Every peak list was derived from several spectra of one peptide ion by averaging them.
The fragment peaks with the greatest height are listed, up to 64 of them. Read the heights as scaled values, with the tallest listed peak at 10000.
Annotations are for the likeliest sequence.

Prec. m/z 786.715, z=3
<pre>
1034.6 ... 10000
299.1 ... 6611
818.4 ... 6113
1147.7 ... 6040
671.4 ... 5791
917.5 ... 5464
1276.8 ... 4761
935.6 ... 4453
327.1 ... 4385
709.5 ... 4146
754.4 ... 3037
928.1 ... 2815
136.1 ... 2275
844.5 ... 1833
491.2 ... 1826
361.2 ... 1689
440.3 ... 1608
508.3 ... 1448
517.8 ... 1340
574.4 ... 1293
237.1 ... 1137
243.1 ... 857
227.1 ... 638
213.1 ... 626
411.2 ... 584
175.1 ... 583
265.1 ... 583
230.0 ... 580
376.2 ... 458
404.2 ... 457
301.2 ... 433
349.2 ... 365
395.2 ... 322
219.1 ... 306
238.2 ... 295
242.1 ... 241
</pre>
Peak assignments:
175.1 y1
361.2 y2
508.3 y3
671.4 y4
818.4 y5
327.1 b2
440.3 b3
709.5 b5
935.6 b7
1034.6 b8
517.8 b8²⁺
1147.7 b9
574.4 b9²⁺
1276.8 b10
844.5 b13²⁺
299.1 a2
491.2 y3-NH3 or y6²⁺
136.1 immonium Y
First choice: YYILRPEVIETYM[+15.9949]YM[+15.9949]WR [secure, 99%]
Molecular formula: C111H160N24O29S2
Calculated monoisotopic mass: 2357.1224 Da
Share of listed intensity explained: 78%

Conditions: Sample: Rattus norvegicus. Fragmentation was done with CID. MS2 resolution: low (0.5 m/z tolerance).